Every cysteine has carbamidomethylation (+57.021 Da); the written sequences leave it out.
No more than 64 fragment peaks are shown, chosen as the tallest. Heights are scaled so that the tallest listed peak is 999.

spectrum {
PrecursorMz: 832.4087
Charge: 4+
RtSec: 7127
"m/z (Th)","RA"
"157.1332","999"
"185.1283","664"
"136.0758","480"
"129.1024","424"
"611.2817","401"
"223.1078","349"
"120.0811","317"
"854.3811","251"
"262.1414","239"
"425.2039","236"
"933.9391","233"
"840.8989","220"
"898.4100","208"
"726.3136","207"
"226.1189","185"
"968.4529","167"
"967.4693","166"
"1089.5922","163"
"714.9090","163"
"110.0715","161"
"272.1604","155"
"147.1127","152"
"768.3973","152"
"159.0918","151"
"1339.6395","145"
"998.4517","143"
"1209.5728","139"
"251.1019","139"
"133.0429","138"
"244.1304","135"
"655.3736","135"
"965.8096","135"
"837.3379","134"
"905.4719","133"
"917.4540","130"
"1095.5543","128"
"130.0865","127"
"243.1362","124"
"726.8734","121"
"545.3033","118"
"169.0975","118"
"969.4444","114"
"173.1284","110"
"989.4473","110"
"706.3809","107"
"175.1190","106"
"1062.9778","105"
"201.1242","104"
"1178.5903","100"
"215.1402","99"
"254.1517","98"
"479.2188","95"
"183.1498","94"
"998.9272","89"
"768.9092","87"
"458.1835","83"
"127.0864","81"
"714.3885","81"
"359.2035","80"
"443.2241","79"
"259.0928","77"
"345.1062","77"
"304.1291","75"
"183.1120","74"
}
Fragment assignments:
  147.1127 y1 +K
  262.1414 y2 +D
  425.2039 y3 +Y
  611.2817 y4 +W
  726.3136 y5 +D
  854.3811 y6 +Q
  967.4693 y7 +I
  1095.5543 y8 +K
  1209.5728 y9 +N
  840.8989 y13++
  898.4100 y14++ +N(+0.98)
  933.9391 y15++ +A
  998.4517 y16++ +E
  1062.9778 y17++ +E
  185.1283 b2 +LA
  272.1604 b3 +S
  1089.5922 b10
  545.3033 b10++
  129.1024 y1-H2O
  130.0865 y1-NH3
  244.1304 y2-H2O
  837.3379 y6-NH3
  989.4473 y16-H2O++
  254.1517 b3-H2O
  157.1332 a2
  215.1402 int. LE-CO
  223.1078 int. SY-CO
  243.1362 int. LE
  251.1019 int. SY
  259.0928 int. EE
  345.1062 int. N(+0.98)ND
  136.0758 imm. Y
  159.0918 imm. W
Possible peptides:
  LASYLDKVQALEEAN(+0.98)NDLENKIQDWYDK	85%
  LASYLDKVQALEEANN(+0.98)DLENKIQDWYDK	5%
  LASYLDKVQALEEANNDLEN(+0.98)KIQDWYDK	5%
Positional isomers that this scan does not fully resolve.
Molecular formula: C147H224N36O52
Error: +2.0 ppm
Matched intensity: 66%
Bonds covered: 17 of 27
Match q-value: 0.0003
Protein match: Keratin, type I cytoskeletal 9 (KRT9, P35527)
Residues: 164-191
Protein's organism: Homo sapiens
Measured neutral mass: 3325.606 Da

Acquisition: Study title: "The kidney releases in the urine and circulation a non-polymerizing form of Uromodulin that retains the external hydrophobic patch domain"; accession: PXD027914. Taxonomy: Homo sapiens. Experimental condition: material: urine; method: Orbitrap Exploris 480, FAIMS 3 compensation voltages, 180 min gradient. Proteolysis was carried out with trypsin. Acquired with HCD fragmentation.